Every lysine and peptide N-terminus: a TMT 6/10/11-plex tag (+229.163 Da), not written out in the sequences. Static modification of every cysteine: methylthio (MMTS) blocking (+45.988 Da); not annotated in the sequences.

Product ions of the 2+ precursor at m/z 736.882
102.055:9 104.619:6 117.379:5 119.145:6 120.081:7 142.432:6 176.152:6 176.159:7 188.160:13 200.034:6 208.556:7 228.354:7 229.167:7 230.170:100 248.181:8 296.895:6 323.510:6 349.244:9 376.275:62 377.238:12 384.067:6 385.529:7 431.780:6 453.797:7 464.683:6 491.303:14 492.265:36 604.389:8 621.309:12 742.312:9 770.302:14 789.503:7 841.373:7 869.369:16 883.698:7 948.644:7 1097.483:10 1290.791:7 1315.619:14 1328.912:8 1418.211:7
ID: FDECVLDK, 99%
Modifications: only the fixed ones; Elemental formula: C59[13C]8H107N11[15N]2O19S2; Calculated mass: 1471.7457 Da; Intensity explained: 64%; Bond coverage: 7 of 7; Source protein: NADH dehydrogenase [ubiquinone] 1 alpha subcomplex subunit 8 (NDUFA8, A0A5F9CHM8); Residues: 123-130; Organism: Oryctolagus cuniculus; Observed mass: 1471.749 Da
Interpreted peaks: 102.055 is immonium E, 120.081 is immonium F, 230.170 is intact tag, 349.244 is a1, 376.275 is y1, 377.238 is b1, 491.303 is y2, 492.265 is b2, 604.389 is y3, 621.309 is b3, 742.312 is a4, 770.302 is b4, 841.373 is a5, 869.369 is b5, 1097.483 is b7

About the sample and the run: Taxonomy: Oryctolagus cuniculus. Conditions of this sample: strain: New Zealand White; material: left ventricular myocardium; tmt channels: daunorubicin-treated and saline control, 3 animals each. Digestion protease: trypsin. Spectra were recorded on Q Exactive using HCD fragmentation.